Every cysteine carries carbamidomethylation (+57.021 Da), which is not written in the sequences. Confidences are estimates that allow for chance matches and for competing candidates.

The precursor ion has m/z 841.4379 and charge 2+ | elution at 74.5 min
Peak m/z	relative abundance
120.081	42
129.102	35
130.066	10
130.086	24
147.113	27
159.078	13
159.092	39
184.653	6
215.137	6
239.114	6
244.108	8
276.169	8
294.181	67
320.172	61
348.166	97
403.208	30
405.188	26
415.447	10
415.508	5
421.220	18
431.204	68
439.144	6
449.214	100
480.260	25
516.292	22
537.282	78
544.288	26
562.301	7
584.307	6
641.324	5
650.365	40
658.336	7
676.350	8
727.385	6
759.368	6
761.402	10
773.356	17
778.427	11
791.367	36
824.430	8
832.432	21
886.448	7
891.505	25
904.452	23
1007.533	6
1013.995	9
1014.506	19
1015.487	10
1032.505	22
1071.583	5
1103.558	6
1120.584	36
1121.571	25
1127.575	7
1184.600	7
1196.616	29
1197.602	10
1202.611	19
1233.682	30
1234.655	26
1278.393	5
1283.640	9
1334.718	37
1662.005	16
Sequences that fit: {"LN(-17.03)HTLNDLQIGWFK": "70%"}
Fragment matches:
449.214,b4
348.166,b3
537.282,y4
431.204,b4-H2O
294.181,y2
320.172,a3
120.081,immonium F
650.365,y5
159.092,immonium W
1334.718,y11
791.367,b7
1120.584,y9
129.102,y1-H2O
1233.682,y10
147.113,y1
544.288,b5-H2O
480.260,y3
891.505,y7
130.086,y1-NH3
904.452,b8
1032.505,b9
832.432,prec-H2O^2+
1202.611,b11
1014.506,b9-H2O
421.220,a4
773.356,b7-H2O
778.427,y6
1015.487,b9-NH3
761.402,y6-NH3
676.350,b6
244.108,int. GW
276.169,y2-H2O
886.448,b8-H2O
1127.575,b10-H2O
562.301,b5
658.336,b6-H2O
1184.600,b11-H2O
727.385,y12-H2O^2+
1103.558,y9-NH3
239.114,int. HT
215.137,int. TL
759.368,b13-H2O^2+

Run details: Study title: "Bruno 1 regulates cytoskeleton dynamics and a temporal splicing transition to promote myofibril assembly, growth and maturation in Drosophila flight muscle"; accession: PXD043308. Sample organism: Drosophila melanogaster. The sample: material: flight muscle. Protein digestion was performed with trypsin. Instrument: Q Exactive HF; fragmentation: HCD.